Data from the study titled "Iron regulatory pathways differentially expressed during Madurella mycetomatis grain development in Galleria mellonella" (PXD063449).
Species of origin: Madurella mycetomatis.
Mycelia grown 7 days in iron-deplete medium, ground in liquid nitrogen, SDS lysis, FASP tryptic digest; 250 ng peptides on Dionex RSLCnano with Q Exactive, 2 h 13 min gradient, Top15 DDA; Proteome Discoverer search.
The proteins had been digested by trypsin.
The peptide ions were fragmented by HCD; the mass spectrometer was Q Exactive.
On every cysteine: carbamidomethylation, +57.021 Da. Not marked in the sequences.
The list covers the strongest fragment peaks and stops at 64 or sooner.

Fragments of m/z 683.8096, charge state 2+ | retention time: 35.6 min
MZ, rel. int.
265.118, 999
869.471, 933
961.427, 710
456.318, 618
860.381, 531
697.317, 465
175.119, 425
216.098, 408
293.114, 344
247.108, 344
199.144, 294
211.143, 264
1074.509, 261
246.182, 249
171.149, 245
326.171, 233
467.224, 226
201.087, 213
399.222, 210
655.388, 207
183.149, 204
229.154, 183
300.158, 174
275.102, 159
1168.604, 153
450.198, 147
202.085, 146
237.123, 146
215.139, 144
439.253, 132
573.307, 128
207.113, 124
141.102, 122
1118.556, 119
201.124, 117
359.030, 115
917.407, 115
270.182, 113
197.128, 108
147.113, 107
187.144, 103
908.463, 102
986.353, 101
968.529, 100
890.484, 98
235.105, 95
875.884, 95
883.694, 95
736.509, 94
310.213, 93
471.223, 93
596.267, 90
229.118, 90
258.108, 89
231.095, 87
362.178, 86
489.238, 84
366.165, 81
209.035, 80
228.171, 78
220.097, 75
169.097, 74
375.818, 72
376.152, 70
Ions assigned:
* 175.119 = y1
* 467.224 = y3
* 596.267 = y4
* 697.317 = y5
* 860.381 = y6
* 961.427 = y7
* 1074.509 = y8
* 293.114 = b2
* 450.198 = y3-NH3
* 275.102 = b2-H2O
* 489.238 = b4-H2O
* 265.118 = a2
* 366.165 = internal-TYT
Putative peptide: EYITYTEYER
Probability correct: 0.99
Molecular formula: C62H87N13O22
Bonds covered: 7 of 9
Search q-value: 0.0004
Protein's organism: Madurella mycetomatis
Measured neutral mass: 1365.605 Da
Cleavage: one end was not made by the enzyme